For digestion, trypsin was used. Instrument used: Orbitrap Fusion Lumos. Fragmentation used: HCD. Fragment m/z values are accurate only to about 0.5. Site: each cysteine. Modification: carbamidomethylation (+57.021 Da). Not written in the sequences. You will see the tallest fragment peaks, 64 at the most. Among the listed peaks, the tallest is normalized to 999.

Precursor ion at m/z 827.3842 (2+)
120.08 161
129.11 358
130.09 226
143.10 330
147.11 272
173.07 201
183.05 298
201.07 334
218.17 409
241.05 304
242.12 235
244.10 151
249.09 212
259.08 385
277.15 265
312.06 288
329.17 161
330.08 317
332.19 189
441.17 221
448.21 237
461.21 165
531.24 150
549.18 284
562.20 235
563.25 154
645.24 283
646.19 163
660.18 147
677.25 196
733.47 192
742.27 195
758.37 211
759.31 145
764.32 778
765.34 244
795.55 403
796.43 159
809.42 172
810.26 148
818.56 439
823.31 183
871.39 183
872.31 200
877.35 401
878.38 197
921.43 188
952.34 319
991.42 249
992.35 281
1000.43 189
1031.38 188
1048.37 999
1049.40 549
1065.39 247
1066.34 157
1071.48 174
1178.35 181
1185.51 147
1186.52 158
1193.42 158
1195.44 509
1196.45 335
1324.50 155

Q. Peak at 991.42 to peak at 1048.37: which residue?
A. Between the peaks lies a gap of 56.95, matching glycine (G), for which the residue mass is 57.02.

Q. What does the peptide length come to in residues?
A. 15 residues.

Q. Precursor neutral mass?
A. 1652.754 Da, from (m/z − 1.00728) × 2.

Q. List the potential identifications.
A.
- EAEEFGNLSQTTEAK: very high

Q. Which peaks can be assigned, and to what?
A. 120.08 = F immonium, 129.11 = y1-H2O, 147.11 = y1, 173.07 = a2, 183.05 = b2-H2O, 201.07 = b2, 218.17 = y2, 312.06 = b3-H2O, 329.17 = y3-H2O, 330.08 = b3, 441.17 = b4-H2O, 448.21 = y4, 531.24 = y5-H2O, 549.18 = y5, 645.24 = b6-H2O, 660.18 = y6-NH3, 677.25 = y6, 764.32 = y7, 765.34 = y7 M+1, 818.56 = precursor-H2O^2+, 872.31 = b8-H2O, 877.35 = y8, 878.38 = y8 M+1, 991.42 = y9, 1048.37 = y10, 1049.40 = y10 M+1, 1195.44 = y11, 1196.45 = y11 M+1, 1324.50 = y12

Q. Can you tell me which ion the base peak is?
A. Ion y10 is the peak at m/z 1048.37: the last 10 residues (GNLSQTTEAK), charge 1+.